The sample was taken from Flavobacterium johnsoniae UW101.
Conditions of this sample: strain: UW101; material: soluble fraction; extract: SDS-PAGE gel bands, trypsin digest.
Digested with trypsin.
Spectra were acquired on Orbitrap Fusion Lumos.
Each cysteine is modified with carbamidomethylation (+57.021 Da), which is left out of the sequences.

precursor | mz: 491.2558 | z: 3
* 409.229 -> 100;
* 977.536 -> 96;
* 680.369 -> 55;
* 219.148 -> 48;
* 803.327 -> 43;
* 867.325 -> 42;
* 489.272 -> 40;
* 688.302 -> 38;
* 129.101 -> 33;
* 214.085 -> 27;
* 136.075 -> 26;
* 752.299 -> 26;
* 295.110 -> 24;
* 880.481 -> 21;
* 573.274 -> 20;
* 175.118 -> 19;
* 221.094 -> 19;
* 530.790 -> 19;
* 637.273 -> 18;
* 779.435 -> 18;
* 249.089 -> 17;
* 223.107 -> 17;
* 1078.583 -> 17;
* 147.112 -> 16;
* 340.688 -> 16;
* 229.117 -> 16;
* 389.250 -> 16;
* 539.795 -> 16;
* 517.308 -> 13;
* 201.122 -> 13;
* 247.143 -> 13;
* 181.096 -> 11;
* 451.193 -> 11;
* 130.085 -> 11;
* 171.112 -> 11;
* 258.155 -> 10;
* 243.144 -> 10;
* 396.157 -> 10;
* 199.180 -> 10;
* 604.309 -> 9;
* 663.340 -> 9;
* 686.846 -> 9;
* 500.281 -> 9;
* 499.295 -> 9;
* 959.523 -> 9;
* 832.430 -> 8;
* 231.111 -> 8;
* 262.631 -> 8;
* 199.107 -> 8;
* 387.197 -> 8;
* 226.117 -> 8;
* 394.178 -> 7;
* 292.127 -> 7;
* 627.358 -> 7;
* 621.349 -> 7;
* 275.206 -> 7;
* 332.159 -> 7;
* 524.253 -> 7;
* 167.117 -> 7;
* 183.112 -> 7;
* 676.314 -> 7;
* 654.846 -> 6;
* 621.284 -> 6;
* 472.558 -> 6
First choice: VFM[Oxidation]TPTVYQNKK (0.99)
Calculated monoisotopic mass: 1470.7541 Da
Matched intensity: 57%
Cleavages seen: 11 of 11
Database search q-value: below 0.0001
Organism: Flavobacterium johnsoniae
Stretches of unproven order: none
Peak identities:
y8	977.536
y5	680.369
a2	219.148
y8++	489.272
y1-H2O	129.101
imm(Y)	136.075
FM[Oxidation] internal	295.110
y7	880.481
M[Oxidation]T-CO internal	221.094
y9-H2O++	530.790
y6	779.435
M[Oxidation]T internal	249.089
y9	1078.583
y1	147.112
y5++	340.688
y3	389.250
y9++	539.795
y4	517.308
TV internal	201.122
b2	247.143
TP-H2O internal	181.096
y1-NH3	130.085
TP-CO internal	171.112
NK internal	243.144
FM[Oxidation]T internal	396.157
y10-H2O++	604.309
y11++	686.846
y4-NH3	500.281
y4-H2O	499.295
y8-H2O	959.523
TP internal	199.107
b3	394.178
YQ internal	292.127
y2	275.206
TV-H2O internal	183.112
y11-CH4SO++	654.846
Further peaks fit a co-eluting peptide: IDDWEM[Oxidation]R (2+), giving y1 175.118, b2 229.117, y3 451.193, y4 637.273, y5 752.299, y6 867.325